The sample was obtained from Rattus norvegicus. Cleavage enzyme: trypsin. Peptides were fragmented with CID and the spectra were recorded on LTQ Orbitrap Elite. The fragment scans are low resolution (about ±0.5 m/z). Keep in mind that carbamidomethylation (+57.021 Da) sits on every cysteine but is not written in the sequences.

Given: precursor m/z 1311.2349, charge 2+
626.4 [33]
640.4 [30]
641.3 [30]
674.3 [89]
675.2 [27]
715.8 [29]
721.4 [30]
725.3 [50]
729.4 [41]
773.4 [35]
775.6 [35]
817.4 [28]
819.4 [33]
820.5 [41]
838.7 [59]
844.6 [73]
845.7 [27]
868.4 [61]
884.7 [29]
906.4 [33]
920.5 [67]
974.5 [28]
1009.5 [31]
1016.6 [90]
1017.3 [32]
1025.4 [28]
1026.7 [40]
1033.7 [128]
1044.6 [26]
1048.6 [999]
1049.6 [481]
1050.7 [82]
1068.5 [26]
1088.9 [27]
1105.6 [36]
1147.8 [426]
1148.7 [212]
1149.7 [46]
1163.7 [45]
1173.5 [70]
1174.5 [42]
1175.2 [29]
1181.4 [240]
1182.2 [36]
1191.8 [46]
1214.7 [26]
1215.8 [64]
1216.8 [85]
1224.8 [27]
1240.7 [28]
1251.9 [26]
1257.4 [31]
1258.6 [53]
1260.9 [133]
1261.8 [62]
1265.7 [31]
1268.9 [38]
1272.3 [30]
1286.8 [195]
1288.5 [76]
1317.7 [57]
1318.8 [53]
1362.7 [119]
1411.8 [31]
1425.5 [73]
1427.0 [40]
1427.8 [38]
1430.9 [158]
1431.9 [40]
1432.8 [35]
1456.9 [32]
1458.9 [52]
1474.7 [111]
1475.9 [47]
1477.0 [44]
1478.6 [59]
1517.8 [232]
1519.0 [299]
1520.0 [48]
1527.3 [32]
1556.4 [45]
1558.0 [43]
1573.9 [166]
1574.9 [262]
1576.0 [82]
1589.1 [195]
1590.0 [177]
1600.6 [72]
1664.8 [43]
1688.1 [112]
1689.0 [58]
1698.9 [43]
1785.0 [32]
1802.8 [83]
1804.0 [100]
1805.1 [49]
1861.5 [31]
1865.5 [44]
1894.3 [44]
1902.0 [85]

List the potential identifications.
LFPSQFVDVASLGLVPLLTGGSLYK
Confidence in the match: almost certain, 99%
Close rivals: -

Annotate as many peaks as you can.
y7 = 725.3, b7 = 819.4, y8-H2O = 820.5, y8 = 838.7, b9-NH3 = 1016.6, b9 = 1033.7, y10 = 1048.6, y10 isotope = 1049.6, y11 = 1147.8, y11 isotope = 1148.7, a11 = 1163.7, y23(2+) = 1181.4, b11 = 1191.8, y12 = 1260.9, y12 isotope = 1261.8, b12-H2O = 1286.8, y13 = 1317.7, y13 isotope = 1318.8, y14 = 1430.9, y14 isotope = 1431.9, b14-H2O = 1456.9, b14 = 1474.7, b14 isotope = 1475.9, y15 = 1517.8, b15 = 1573.9, y16 = 1589.1, y16 isotope = 1590.0, y17 = 1688.1, y17 isotope = 1689.0, y18-H2O = 1785.0, y18 = 1802.8, y19 = 1902.0

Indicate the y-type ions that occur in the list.
y7, y8, y10, y11, y12, y13, y14, y15, y16, y17, y18, y19 and y23.

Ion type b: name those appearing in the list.
b7, b9, b11, b14 and b15.

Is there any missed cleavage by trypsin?
Zero.

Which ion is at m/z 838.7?
Assignment for m/z 838.7: y8, i.e. the last 8 residues (LTGGSLYK), charge 1+.